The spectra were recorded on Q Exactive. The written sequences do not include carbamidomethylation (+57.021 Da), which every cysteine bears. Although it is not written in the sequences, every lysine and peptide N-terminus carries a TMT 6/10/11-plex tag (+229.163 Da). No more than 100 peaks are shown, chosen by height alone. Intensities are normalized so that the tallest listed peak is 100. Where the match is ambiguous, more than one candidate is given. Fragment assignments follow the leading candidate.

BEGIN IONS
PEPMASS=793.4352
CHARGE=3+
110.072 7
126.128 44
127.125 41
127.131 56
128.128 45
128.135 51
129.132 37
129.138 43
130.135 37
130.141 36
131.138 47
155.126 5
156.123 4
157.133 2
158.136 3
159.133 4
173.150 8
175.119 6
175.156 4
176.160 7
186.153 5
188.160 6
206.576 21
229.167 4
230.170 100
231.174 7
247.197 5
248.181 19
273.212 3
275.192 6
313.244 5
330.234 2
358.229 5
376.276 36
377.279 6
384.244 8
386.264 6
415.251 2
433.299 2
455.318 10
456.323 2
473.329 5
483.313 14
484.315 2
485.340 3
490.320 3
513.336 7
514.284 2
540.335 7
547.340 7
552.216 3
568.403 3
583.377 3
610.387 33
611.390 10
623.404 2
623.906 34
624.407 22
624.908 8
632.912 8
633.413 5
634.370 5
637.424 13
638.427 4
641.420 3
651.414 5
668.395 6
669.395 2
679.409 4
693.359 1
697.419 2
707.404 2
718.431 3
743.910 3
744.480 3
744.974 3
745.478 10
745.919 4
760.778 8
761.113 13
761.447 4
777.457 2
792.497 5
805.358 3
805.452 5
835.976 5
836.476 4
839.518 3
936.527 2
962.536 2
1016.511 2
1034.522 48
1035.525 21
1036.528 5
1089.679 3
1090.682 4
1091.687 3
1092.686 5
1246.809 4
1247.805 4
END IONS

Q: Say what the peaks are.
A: 376.276 y1 | 513.336 y2 | 610.387 y3 | 384.244 b2 | 483.313 b3 | 540.335 b4 | 668.395 b6 | 805.452 b7 | 1034.522 b10 | 679.409 y4-H3PO4 | 1246.809 y7-H3PO4 | 623.906 y7-H3PO4²⁺ | 1016.511 b10-H2O | 835.976 b14-H3PO4²⁺ | 455.318 a3 | 777.457 a7 | 760.778 p-H3PO4³⁺ | 568.403 internal PKL | 110.072 immonium H | 230.170 cleaved tag | 126.128 tag reporter | 127.125 tag reporter | 127.131 tag reporter | 128.128 tag reporter | 128.135 tag reporter | 129.132 tag reporter | 129.138 tag reporter | 130.135 tag reporter | 130.141 tag reporter | 131.138 tag reporter | 231.174 cleaved tag+i | 377.279 y1+i | 456.323 a3+i | 484.315 b3+i | 611.390 y3+i | 624.407 y7-H3PO4²⁺+i | 624.908 y7-H3PO4²⁺+2i | 669.395 b6+i | 761.113 p-H3PO4³⁺+i | 761.447 p-H3PO4³⁺+2i | 836.476 b14-H3PO4²⁺+i | 1035.525 b10+i | 1036.528 b10+2i | 1247.805 y7-H3PO4+i

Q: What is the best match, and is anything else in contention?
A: {"PGVGAGHGGDPKLS(ph)PHK": "near certain, 99%"}

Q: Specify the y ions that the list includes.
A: y1, y2 and y3.

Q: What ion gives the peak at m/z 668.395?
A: m/z 668.395, ion b6, the first 6 residues (PGVGAG), charge 1+.

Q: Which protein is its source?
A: Immortalization up-regulated protein (IMUP, Q9GZP8), residues 16 to 32.